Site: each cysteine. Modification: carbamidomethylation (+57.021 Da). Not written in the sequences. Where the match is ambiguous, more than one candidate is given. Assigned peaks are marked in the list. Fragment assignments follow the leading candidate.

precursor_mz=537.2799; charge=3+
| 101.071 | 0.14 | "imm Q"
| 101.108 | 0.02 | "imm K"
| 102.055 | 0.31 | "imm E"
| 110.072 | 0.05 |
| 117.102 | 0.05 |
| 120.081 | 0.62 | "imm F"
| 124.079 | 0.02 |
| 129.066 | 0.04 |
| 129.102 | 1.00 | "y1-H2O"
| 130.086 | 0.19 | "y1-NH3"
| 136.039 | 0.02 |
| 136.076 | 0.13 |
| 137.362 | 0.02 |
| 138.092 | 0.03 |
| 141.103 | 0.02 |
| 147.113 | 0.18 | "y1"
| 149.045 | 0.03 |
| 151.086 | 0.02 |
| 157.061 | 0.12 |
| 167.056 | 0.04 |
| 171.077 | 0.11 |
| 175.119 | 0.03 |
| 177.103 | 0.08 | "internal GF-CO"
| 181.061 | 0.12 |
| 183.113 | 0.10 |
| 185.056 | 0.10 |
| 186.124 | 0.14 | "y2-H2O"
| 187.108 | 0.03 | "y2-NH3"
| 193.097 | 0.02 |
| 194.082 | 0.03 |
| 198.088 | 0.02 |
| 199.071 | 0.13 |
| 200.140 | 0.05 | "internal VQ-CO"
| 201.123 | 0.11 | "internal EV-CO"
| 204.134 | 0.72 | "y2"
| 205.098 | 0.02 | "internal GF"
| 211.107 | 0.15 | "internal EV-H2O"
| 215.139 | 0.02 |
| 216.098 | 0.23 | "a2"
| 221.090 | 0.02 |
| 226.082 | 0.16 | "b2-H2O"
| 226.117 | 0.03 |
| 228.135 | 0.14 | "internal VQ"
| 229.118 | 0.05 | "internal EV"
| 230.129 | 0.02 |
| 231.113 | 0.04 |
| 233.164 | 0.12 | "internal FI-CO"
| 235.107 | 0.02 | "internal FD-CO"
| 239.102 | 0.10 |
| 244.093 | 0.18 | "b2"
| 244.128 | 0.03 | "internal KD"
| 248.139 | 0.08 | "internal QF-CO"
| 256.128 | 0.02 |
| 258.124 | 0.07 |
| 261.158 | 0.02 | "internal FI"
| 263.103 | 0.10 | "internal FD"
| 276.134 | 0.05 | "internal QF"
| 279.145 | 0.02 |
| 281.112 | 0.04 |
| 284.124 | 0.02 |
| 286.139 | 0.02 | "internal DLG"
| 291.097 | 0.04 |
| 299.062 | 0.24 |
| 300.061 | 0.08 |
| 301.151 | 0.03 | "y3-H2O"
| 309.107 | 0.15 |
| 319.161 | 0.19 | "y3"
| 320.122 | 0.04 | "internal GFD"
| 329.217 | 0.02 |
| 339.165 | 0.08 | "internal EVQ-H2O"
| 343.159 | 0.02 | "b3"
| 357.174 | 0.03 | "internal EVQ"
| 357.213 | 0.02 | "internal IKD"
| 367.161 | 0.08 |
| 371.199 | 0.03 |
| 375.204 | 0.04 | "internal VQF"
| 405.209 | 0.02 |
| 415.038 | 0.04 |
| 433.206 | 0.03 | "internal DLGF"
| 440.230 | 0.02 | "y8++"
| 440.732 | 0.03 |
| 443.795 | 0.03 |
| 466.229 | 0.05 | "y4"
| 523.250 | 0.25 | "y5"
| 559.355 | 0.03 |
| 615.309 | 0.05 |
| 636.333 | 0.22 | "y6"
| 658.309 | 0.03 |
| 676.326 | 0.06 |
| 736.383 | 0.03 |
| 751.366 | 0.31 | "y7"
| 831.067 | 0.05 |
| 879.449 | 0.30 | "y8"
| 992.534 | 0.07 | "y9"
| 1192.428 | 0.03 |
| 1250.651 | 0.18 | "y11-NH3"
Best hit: NEVQFIKDLGFDGK (99%)
Modified residues: none; Chemical formula: C73H112N18O23; Calculated monoisotopic mass: 1608.8148 Da; Precursor error: +1.9 ppm; Share of listed intensity explained: 72%; Cleavages seen: 11 of 13; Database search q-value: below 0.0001; Measured neutral mass: 1608.818 Da; Residues the ladder does not order: N1-E2, Q4-F5

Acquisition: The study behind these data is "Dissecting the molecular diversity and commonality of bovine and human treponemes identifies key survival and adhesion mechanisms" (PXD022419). Sample details: material: cell pellet. Protease: trypsin. Run on Q Exactive.